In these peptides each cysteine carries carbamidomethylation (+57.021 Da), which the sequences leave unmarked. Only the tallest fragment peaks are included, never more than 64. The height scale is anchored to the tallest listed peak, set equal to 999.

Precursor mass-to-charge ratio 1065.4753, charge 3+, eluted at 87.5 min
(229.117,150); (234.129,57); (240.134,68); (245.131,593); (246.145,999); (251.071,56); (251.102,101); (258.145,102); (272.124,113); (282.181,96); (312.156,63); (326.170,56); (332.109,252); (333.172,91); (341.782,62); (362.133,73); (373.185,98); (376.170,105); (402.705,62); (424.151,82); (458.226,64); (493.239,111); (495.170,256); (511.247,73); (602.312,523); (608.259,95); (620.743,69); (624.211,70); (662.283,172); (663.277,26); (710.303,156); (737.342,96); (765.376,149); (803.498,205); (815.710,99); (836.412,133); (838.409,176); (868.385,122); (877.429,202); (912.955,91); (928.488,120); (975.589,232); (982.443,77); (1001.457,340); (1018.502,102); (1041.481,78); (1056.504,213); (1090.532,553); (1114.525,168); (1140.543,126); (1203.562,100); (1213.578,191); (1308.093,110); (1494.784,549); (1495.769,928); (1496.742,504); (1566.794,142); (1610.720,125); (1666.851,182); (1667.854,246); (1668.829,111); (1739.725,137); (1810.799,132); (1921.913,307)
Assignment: IMMYSEILDYHNVEASGQMEYSEDIVQ (60%)
Neutral mass: 3193.404 Da
Ions assigned: 246.15 [y2]; 982.44 [y8]; 245.13 [b2]; 376.17 [b3]; 868.39 [b7]; 1041.48 [b18++]; 229.12 [y2-NH3]; 608.26 [b5-H2O]

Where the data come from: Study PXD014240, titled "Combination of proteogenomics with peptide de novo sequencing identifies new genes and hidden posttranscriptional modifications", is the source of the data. Organism of origin: Sordaria macrospora. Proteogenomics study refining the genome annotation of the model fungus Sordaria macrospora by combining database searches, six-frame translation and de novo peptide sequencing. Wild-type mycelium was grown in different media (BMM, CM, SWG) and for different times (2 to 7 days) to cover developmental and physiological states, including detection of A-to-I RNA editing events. Recorded for this sample: strain: R19027 (wild type); genotype: wild type; genome: PRJNA391581; material: mycelium; time: 7 days; medium: BMM liquid medium; method: trypsin digestion, pH 8. Proteins were subjected to digestion with trypsin.